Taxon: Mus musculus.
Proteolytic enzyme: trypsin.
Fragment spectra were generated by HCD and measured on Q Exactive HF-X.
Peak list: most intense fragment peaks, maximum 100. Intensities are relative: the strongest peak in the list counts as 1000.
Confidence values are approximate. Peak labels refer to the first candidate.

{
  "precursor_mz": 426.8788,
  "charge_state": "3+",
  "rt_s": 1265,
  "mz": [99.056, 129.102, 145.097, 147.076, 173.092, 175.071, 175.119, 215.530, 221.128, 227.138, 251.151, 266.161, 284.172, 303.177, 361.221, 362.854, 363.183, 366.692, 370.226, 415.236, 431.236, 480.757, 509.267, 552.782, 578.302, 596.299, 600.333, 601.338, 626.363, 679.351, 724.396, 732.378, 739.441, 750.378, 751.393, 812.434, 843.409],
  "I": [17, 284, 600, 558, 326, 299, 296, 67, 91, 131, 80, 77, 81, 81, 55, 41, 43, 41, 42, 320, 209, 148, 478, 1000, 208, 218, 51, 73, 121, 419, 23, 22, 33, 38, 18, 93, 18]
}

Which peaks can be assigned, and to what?
175.119 (y1); 361.221 (y3); 415.236 (y8++); 480.757 (y9++); 509.267 (y10++); 552.782 (y11++); 596.299 (y12++); 175.071 (b2); 221.128 (y4-NH3++); 812.434 (y8-NH3); 147.076 (a2)

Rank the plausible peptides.
* SSSGMGGRTPVSR	99%

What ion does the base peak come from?
Assignment for m/z 552.782: y11++, i.e. the last 11 residues (SGMGGRTPVSR), charge 2+.

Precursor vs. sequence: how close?
Calculation gives m/z 426.8788, hence an error of 0.0 ppm.

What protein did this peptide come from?
RNA binding motif protein, X-linked-like-1 (Rbmxl1, Q91VM5), residues 170 to 182; number of other genes with the same peptide: 1.

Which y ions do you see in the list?
y1, y3, y8, y9, y10, y11 and y12.